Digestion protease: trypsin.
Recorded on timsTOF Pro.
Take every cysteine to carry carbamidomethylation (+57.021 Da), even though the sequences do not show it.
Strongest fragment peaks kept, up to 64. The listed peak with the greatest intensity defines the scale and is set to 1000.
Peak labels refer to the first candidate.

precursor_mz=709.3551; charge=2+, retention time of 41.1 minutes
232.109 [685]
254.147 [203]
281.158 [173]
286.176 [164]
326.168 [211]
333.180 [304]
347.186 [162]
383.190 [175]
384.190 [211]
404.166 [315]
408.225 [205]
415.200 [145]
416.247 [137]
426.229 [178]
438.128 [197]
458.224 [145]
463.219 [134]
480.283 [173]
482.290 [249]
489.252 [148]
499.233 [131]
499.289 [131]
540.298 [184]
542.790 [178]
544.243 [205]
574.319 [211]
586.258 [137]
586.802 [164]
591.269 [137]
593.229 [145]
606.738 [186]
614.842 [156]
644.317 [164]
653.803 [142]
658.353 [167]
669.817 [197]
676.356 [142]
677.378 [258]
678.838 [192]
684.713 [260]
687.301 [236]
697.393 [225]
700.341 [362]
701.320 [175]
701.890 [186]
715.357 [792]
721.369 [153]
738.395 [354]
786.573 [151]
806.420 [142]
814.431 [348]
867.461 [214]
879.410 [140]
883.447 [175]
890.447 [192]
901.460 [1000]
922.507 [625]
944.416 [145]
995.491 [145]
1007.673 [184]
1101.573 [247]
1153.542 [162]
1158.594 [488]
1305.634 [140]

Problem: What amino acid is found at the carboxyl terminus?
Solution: It is lysine (K).

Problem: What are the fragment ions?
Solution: 333.180 y3 +GEK | 658.353 y6 +PVE | 715.357 y7 +G | 814.431 y8 +V | 901.460 y9 +S | 1101.573 y11 +SL | 1158.594 y12 +G | 404.166 b4 | 883.447 y9-H2O | 542.790 y11-NH3++ | 499.233 b5-H2O | 586.258 b6-H2O | 232.109 a2 | 700.341 p-H2O++ | 326.168 internal PVE | 383.190 internal GPVE

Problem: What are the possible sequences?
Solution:
- CVGSLSVGPVEGEK	near certain, 99%